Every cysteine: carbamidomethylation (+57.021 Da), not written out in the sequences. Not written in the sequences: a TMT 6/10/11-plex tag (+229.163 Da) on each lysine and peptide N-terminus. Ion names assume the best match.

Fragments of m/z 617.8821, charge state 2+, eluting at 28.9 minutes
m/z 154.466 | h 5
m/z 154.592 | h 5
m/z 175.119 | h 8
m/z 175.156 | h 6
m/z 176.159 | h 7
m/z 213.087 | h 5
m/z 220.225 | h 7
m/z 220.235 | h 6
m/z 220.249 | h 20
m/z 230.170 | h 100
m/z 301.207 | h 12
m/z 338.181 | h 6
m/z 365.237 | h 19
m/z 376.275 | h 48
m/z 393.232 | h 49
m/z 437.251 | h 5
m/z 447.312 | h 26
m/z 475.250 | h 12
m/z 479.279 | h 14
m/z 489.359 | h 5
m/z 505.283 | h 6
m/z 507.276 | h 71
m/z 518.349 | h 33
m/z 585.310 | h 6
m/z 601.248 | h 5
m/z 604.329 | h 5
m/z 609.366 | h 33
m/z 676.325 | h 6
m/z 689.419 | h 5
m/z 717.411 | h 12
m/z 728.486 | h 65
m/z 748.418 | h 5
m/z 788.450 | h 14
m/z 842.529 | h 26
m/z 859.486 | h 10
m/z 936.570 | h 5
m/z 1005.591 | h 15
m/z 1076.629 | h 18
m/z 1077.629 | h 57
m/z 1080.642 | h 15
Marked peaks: 230.170 intact tag, 507.276 b2, 728.486 y5, 393.232 b1, 376.275 y1, 518.349 y3, 609.366 parent-17^2, 447.312 y2, 842.529 y6, 365.237 a1, 479.279 a2, 788.450 b5, 717.411 b4, 859.486 b6, 689.419 a4, 604.329 b3
Proposed sequence: YNPIAAK
Estimated probability: 0.99
Modified residues: only the fixed ones
Precursor mass error: +0.8 ppm
Explained intensity: 68%
Bonds covered: 6 of 6
Precursor neutral mass: 1233.750 Da
Residues whose order the peaks leave open: none

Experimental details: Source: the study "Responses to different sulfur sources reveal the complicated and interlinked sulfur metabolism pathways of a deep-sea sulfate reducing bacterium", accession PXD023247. Sample origin: Oceanidesulfovibrio marinus. Recorded for this sample: run type: fraction series; strain: CS1; material: cells. Digested with trypsin. How were the spectra acquired? On Q Exactive Plus, using HCD.